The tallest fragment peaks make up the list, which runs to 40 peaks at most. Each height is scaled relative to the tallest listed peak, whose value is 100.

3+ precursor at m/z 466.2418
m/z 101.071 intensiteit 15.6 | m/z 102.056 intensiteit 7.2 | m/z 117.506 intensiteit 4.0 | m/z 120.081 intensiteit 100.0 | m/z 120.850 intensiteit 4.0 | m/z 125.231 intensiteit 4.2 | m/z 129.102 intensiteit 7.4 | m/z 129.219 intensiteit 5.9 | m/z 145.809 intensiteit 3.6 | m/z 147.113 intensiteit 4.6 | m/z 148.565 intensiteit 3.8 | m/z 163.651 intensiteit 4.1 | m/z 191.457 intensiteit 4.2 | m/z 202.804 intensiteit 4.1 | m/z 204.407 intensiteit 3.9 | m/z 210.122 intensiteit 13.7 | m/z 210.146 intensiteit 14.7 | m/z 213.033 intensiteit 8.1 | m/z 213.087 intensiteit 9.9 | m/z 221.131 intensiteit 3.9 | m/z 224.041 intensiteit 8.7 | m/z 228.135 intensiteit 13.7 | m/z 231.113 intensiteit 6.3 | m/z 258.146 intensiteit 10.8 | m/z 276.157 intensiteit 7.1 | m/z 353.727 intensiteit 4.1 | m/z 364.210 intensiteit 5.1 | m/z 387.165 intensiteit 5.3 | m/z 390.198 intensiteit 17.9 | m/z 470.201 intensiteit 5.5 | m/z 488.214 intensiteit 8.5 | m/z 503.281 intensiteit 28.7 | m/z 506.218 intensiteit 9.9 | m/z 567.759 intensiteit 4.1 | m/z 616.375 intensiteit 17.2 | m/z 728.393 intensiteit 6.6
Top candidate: QFETFQILNEK
ID confidence: 99%
Modified residues: none; Elemental formula: C64H97N15O20; Theoretical neutral mass: 1395.7034 Da; Backbone bonds with an ion: 6 of 10; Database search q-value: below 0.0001; Source protein: Pyruvate dehydrogenase E1 component subunit alpha (pdhA, P21881); Location: 22-32; Measured neutral mass: 1395.704 Da; Order not shown by the fragments: Q1-T4, F5-Q6
Interpreted peaks: y1+ (147.113), y2+ (276.157), y3+ (390.198), y4+ (503.281), y5+ (616.375), b4+ (506.218), y1-H2O+ (129.102), y2-H2O+ (258.146), b3-H2O+ (387.165), b4-H2O+ (488.214), a1+ (101.071), internal-LN (228.135), immonium E (102.056), immonium F (120.081)

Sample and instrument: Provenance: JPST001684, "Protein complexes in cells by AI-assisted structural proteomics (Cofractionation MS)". Sample: Bacillus subtilis subsp. subtilis str. 168. Conditions of this sample: strain: 168. Proteins were subjected to digestion with trypsin. These spectra were measured on Q Exactive.